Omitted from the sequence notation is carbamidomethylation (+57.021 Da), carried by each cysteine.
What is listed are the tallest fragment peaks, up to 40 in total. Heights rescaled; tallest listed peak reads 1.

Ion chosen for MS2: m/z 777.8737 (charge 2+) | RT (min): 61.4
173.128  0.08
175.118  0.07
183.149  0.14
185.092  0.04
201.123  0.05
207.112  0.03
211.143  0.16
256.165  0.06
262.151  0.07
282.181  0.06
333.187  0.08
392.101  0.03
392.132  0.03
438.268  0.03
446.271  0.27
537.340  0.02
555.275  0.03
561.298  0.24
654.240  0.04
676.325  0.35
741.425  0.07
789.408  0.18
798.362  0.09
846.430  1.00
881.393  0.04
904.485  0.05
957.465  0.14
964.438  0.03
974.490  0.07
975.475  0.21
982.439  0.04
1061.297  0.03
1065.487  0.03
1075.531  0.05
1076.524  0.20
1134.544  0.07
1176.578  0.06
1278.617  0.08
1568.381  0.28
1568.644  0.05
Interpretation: SFSVDDYPEINLR
Confidence in the match: high
Formula: C69H103N17O24
Precursor mass error: -2.1 ppm
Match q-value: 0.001
Organism: Schistosoma mansoni
Marked peaks:
  1134.54 y(9)
  741.43 y(6)
  175.12 y(1)
  904.49 y(7)
  207.11 a(2)
Likely also present: GVVPLAGTDNETTTQGLDDLASR (3+), giving b(3) 256.17, y(2) 262.15, y(3) 333.19, y(4) 446.27, b(6) 537.34, y(5) 561.30, y(6) 676.33, y(7) 789.41, y(8) 846.43, y(9) 974.49, y(10) 1075.53, y(11) 1176.58

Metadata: Origin (species): Schistosoma mansoni. Recorded for this sample: material: esophageal fragment of adult worm; time: adult, 45 days after mouse infection. The digest was prepared with trypsin. Analysis was carried out on Q Exactive HF.